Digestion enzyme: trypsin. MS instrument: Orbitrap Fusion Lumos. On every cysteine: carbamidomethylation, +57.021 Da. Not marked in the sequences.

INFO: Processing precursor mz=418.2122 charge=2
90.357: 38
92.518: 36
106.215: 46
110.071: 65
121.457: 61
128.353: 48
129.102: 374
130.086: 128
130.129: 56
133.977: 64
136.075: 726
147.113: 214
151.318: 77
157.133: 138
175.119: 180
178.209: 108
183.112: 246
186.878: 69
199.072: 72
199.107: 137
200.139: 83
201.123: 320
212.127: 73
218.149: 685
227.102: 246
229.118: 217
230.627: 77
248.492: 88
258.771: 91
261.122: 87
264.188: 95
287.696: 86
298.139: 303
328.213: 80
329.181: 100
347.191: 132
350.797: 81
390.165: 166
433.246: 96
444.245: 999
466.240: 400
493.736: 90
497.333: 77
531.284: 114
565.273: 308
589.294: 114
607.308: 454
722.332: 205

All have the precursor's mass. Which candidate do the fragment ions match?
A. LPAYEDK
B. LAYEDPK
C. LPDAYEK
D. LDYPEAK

It's D: LDYPEAK.

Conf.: secure
Fragment ions: 444.245 (y4+), 136.075 (imm. Y), 218.149 (y2+), 607.308 (y5+), 129.102 (y1-H2O+), 201.123 (a2+), 298.139 (int PEA), 227.102 (int PE), 229.118 (b2+), 147.113 (y1+), 722.332 (y6+), 390.165 (int YPE), 199.107 (int PE-CO), 347.191 (y3+), 130.086 (y1-NH3+), 589.294 (y5-H2O+), 329.181 (y3-H2O+), 261.122 (int YP), 200.139 (y2-H2O+)